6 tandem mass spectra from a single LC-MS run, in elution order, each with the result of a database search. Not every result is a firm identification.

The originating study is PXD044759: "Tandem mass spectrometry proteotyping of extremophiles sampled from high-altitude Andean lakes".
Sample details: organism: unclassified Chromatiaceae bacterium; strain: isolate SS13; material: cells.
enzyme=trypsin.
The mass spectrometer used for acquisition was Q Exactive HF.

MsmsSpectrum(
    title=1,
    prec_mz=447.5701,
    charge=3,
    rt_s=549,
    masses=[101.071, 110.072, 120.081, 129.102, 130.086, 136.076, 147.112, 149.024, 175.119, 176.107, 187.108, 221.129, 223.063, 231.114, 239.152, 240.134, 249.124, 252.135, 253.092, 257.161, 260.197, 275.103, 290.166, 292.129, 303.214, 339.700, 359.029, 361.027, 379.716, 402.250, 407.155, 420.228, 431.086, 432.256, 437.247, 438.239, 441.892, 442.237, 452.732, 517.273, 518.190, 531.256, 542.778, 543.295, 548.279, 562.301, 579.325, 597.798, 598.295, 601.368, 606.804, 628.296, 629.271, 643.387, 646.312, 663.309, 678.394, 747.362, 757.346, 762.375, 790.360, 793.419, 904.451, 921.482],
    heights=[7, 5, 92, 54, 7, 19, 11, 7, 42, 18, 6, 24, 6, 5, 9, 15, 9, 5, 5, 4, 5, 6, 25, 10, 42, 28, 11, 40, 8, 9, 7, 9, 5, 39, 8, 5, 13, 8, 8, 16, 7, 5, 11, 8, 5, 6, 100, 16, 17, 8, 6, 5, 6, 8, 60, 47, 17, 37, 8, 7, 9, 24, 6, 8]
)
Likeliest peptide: KQYQDVFEKR 99%
Modifications: none
Bonds covered: 9 of 9
Fragment annotation: {"immonium Q": 101.071, "b2-H2O^2+": 120.081, "immonium Y": 136.076, "y1": 175.119, "b2-H2O": 239.152, "b2-NH3": 240.134, "b2": 257.161, "y4^2+": 290.166, "int(QY)": 292.129, "y2": 303.214, "y5^2+": 339.700, "int(YQD)": 407.155, "b3": 420.228, "y3": 432.256, "p-NH3^3+": 441.892, "y7-NH3^2+": 452.732, "b4-NH3": 531.256, "y8^2+": 542.778, "b4": 548.279, "y4-NH3": 562.301, "y4": 579.325, "y9-H2O^2+": 597.798, "y9-NH3^2+": 598.295, "y9^2+": 606.804, "b5": 663.309, "y5": 678.394, "b6": 762.375, "y6": 793.419, "y7-NH3": 904.451, "y7": 921.482}

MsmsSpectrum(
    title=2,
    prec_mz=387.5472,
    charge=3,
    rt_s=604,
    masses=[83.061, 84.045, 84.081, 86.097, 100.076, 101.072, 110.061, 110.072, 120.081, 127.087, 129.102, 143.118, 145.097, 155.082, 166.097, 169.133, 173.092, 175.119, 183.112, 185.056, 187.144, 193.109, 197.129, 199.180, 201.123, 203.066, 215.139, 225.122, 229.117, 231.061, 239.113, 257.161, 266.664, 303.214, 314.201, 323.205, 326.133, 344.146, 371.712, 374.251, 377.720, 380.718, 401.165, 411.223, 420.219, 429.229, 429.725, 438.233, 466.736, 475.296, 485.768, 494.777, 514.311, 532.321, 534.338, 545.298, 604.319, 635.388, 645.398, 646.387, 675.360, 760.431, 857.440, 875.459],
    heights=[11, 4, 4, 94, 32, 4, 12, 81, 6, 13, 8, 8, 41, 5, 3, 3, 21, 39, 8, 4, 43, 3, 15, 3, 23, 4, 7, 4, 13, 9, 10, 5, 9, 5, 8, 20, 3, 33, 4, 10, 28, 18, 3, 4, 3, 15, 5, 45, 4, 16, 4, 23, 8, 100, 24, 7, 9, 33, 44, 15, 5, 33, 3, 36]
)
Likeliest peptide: ATVEDLGTAKR 99%
Modifications: none
Bonds covered: 9 of 10
Fragment annotation: {"immonium E-H2O": 84.045, "immonium K-NH3": 84.081, "immonium L/I": 86.097, "a2": 145.097, "b2-H2O": 155.082, "b2": 173.092, "y1": 175.119, "int(TV-H2O)": 183.112, "int(TV)": 201.123, "int(VE)": 229.117, "y5^2+": 266.664, "y2": 303.214, "y6-H2O^2+": 314.201, "y6^2+": 323.205, "int(VED-H2O)": 326.133, "int(VED)": 344.146, "y7-H2O^2+": 371.712, "y3": 374.251, "y7^2+": 380.718, "y4": 475.296, "y9-H2O^2+": 485.768, "y9^2+": 494.777, "y5-H2O": 514.311, "y5": 532.321, "y10^2+": 545.298, "y6": 645.398, "y7": 760.431}

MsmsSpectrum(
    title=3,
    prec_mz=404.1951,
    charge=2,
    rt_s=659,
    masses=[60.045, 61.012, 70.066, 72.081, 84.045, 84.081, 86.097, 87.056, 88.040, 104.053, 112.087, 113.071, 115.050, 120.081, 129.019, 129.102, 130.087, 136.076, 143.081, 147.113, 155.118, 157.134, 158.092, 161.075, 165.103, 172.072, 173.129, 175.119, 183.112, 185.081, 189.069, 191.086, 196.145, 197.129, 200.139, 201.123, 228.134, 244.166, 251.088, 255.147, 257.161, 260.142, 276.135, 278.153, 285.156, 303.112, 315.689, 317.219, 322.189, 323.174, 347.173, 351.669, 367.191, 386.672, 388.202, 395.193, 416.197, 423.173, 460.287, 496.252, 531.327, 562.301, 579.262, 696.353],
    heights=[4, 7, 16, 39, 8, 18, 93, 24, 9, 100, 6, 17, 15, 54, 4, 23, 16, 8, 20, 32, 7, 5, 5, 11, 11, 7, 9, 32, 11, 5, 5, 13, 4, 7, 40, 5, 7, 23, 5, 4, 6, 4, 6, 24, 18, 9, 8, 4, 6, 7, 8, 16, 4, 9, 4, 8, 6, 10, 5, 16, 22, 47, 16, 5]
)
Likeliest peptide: GGMGNLMK 50% or GGMGNIMK 50%
Fragment annotation (top candidate): {"immonium K-NH3": 84.081, "immonium L/I": 86.097, "a2": 87.056, "immonium M": 104.053, "b2": 115.050, "y1-H2O": 129.102, "y1-NH3": 130.087, "y1": 147.113, "y2-H2O": 260.142, "y2": 278.153, "int(GNL)": 285.156, "b4": 303.112, "y6^2+": 347.173, "p-H2O^2+": 395.193, "int(MGNL)": 416.197, "y5": 562.301}

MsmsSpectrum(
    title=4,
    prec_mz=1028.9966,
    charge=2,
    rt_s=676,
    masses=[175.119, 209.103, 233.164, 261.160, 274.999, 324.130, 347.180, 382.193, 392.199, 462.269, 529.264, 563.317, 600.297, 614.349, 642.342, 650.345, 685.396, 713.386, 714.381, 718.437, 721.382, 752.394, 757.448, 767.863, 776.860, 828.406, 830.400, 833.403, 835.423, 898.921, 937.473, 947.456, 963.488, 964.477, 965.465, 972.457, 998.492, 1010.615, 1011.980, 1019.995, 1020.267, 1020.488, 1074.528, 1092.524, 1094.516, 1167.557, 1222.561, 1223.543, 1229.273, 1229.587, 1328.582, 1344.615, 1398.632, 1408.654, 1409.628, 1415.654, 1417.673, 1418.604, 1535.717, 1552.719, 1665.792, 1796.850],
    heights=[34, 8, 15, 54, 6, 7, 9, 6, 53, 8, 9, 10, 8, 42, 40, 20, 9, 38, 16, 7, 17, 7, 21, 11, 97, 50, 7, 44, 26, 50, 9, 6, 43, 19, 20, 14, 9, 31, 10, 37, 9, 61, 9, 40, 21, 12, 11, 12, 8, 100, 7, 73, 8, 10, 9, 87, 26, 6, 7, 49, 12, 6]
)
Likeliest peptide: IFMLHADHEQNASTSTVR 99%
Modifications: none
Bonds covered: 15 of 17
Fragment annotation: {"y1": 175.119, "int(HA)": 209.103, "a2": 233.164, "b2": 261.160, "int(HAD)": 324.130, "int(MLH)": 382.193, "b3": 392.199, "y4": 462.269, "y5": 563.317, "a5": 614.349, "b5": 642.342, "y6": 650.345, "b6": 713.386, "y7": 721.382, "y14-H2O^2+": 767.863, "y14^2+": 776.860, "b7": 828.406, "y15^2+": 833.403, "y8": 835.423, "y16^2+": 898.921, "a8": 937.473, "b8-H2O": 947.456, "y9": 963.488, "b8": 965.465, "y17^2+": 972.457, "p-H2O^2+": 1019.995, "p-NH3^2+": 1020.488, "y10-H2O": 1074.528, "y10": 1092.524, "b9": 1094.516, "b10": 1222.561, "y11": 1229.587, "y12": 1344.615, "y13-NH3": 1398.632, "y13": 1415.654, "y14": 1552.719, "y15": 1665.792, "y16": 1796.850}

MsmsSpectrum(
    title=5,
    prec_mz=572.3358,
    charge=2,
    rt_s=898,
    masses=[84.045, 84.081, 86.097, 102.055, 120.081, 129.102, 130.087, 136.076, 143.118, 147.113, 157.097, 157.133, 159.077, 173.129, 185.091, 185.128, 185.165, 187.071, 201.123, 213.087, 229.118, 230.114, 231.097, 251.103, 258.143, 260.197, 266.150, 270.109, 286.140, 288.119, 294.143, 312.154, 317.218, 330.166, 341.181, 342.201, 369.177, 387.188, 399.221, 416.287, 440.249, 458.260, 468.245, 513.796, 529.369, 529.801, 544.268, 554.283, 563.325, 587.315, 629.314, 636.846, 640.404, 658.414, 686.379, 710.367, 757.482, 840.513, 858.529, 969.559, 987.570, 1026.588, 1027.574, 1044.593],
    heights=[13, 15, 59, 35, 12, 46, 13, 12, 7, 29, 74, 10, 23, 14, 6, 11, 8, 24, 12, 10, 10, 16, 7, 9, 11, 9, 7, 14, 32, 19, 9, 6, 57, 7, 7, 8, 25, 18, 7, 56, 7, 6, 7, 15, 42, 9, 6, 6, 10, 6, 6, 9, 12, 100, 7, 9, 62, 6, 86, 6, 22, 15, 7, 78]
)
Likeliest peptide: VGETVEIVGIK 99%
Modifications: none
Bonds covered: 10 of 10
Fragment annotation: {"immonium E-H2O": 84.045, "immonium K-NH3": 84.081, "immonium L/I": 86.097, "immonium E": 102.055, "a2": 129.102, "y1-NH3": 130.087, "y1": 147.113, "b2": 157.097, "int(GE-CO)": 159.077, "int(TV-CO)": 173.129, "int(GE)": 187.071, "int(TV)": 201.123, "int(ET-H2O)": 213.087, "int(VE)": 229.118, "int(ET)": 231.097, "a3": 258.143, "y2": 260.197, "int(GET-H2O)": 270.109, "b3": 286.140, "int(GET)": 288.119, "int(ETV-H2O)": 312.154, "y3": 317.218, "int(ETV)": 330.166, "int(VEI)": 342.201, "b4-H2O": 369.177, "b4": 387.188, "int(EIVG)": 399.221, "y4": 416.287, "b5-H2O": 468.245, "y10-H2O^2+": 513.796, "y5": 529.369, "p-H2O^2+": 563.325, "y6-H2O": 640.404, "y6": 658.414, "b7-H2O": 710.367, "y7": 757.482, "y8-H2O": 840.513, "y8": 858.529, "y9-H2O": 969.559, "y9": 987.570, "y10-H2O": 1026.588, "y10-NH3": 1027.574, "y10": 1044.593}

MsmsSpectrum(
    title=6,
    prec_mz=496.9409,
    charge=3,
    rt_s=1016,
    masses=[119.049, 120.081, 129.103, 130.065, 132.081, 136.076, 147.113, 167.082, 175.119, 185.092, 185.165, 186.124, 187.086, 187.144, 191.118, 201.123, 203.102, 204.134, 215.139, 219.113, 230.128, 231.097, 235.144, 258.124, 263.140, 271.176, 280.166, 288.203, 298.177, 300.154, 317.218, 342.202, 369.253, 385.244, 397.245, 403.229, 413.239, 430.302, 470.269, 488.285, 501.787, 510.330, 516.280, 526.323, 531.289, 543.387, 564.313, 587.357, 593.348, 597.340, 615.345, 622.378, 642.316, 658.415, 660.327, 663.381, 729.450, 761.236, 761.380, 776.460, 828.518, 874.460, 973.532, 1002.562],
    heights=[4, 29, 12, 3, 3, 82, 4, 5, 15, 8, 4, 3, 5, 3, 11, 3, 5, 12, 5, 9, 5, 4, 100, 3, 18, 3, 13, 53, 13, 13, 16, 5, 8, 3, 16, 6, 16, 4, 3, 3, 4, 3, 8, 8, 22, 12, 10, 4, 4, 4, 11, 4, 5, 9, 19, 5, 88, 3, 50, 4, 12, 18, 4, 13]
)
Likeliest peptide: FAPSLVITEQDIR 99%
Modifications: none
Bonds covered: 9 of 12
Fragment annotation: {"immonium F": 120.081, "y1": 175.119, "a2": 191.118, "b2": 219.113, "y2-NH3": 271.176, "int(PSL-H2O)": 280.166, "y2": 288.203, "int(PSL)": 298.177, "int(PSLV)": 397.245, "y3": 403.229, "a5": 488.285, "int(PSLVI)": 510.330, "b5": 516.280, "y4": 531.289, "a6": 587.357, "b6-H2O": 597.340, "b6": 615.345, "y5-H2O": 642.316, "y5": 660.327, "y6": 761.380, "y7": 874.460, "y8": 973.532}